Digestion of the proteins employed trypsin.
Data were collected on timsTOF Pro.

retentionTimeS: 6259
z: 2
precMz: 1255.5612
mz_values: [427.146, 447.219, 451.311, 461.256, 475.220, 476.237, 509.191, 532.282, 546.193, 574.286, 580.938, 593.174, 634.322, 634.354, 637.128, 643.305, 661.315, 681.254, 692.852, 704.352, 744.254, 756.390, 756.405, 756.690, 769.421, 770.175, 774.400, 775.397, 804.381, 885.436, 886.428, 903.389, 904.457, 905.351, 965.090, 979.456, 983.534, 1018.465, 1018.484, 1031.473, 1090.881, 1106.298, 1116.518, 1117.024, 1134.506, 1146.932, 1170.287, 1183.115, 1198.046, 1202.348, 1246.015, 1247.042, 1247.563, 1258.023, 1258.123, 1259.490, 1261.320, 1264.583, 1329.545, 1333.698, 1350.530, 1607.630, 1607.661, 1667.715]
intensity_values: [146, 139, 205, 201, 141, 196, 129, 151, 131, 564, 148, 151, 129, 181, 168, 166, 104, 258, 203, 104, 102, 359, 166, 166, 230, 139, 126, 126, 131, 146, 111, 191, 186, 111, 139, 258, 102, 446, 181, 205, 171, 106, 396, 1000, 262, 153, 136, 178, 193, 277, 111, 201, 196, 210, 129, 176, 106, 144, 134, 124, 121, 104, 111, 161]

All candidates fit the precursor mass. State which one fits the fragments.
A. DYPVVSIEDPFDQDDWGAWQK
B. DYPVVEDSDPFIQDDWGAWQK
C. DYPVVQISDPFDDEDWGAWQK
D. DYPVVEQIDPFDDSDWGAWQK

The answer is A.

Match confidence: 99%
Peak identities: y3 = 461.256; b4 = 475.220; y4 = 532.282; b5 = 574.286; b6-H2O = 643.305; b6 = 661.315; b7-H2O = 756.390; b7 = 774.400; y6 = 775.397; b8-H2O = 885.436; b9 = 1018.465; y19^2 = 1116.518; y19^2 iso1 = 1117.024; y20^2 = 1198.046; prec-NH3^2 = 1247.042; y13 = 1607.661